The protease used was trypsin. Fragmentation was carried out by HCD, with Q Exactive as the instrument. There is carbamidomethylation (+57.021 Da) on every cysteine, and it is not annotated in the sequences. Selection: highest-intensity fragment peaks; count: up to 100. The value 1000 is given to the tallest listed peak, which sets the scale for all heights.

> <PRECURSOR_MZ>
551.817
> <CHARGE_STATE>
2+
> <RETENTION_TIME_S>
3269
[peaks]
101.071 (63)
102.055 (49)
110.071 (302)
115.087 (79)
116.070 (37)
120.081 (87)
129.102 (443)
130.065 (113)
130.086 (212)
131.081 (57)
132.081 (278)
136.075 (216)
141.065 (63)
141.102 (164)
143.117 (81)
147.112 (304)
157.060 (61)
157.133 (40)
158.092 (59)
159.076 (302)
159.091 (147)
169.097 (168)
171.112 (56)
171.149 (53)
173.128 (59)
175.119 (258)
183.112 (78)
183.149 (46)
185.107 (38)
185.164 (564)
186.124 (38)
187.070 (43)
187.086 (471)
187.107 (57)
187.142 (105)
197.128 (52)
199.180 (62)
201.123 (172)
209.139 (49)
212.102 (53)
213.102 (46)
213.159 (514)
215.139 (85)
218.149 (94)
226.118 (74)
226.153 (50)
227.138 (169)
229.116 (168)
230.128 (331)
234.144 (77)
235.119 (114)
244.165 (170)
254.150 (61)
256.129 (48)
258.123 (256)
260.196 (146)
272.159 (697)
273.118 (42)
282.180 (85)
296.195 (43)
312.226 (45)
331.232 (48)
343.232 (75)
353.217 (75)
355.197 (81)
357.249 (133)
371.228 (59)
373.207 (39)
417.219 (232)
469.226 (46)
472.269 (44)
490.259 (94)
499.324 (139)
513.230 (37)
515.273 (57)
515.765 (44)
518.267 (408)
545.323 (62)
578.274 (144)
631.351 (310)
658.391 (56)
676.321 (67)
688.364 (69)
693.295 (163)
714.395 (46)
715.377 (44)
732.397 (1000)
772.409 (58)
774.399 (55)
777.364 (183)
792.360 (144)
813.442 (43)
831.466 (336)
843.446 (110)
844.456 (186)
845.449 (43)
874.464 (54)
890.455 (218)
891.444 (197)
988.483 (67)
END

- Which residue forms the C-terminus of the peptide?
  Arginine (R)

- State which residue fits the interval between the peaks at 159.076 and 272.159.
  The step is 113.083; leucine or isoleucine (L/I) has residue mass 113.084 and matches it.

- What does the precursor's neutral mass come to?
  Applying (m/z − 1.00728) × 2 yields 1101.619 Da.

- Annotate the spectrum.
  175.119 [y1] | 417.219 [y4] | 518.267 [y5] | 631.351 [y6] | 732.397 [y7] | 831.466 [y8] | 159.076 [b2] | 272.159 [b3] | 371.228 [b4] | 158.092 [y1-NH3] | 715.377 [y7-NH3] | 141.065 [b2-H2O] | 254.150 [b3-H2O] | 353.217 [b4-H2O] | 131.081 [a2] | 244.165 [a3] | 343.232 [a4] | 273.118 [TGN internal] | 373.207 [TLTG internal]

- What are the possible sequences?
  TGLVTLTGNAR
Match confidence: confident